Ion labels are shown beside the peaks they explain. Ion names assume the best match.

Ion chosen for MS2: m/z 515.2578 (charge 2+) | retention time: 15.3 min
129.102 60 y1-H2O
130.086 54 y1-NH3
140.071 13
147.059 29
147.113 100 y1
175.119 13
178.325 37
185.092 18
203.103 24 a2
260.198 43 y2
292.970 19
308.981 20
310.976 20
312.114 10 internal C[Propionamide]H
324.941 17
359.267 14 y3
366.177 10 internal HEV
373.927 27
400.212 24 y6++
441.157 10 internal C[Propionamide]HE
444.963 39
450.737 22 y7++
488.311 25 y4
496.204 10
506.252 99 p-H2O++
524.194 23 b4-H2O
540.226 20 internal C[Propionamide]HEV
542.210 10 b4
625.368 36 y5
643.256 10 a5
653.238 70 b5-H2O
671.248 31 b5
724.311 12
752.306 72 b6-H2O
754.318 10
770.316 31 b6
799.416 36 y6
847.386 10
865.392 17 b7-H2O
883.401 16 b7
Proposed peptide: ETC[Propionamide]HEVLK
Confidence: near certain, 99%
Could also be: none close
Mods: propionamide on C3
Chemical formula: C43H72N12O15S
Bond coverage: 7 of 7
Order not fixed by the main ion series: none

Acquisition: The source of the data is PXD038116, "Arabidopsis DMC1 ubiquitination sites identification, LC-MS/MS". The study asks how the meiotic recombinase DMC1 of Arabidopsis is ubiquitinated and degraded. Recombinant DMC1 expressed in and purified from E. coli was ubiquitinated in vitro and analysed by LC-MS/MS to map ubiquitinated lysines. Protease for the digest: trypsin. Analysis was carried out on Orbitrap Fusion Lumos.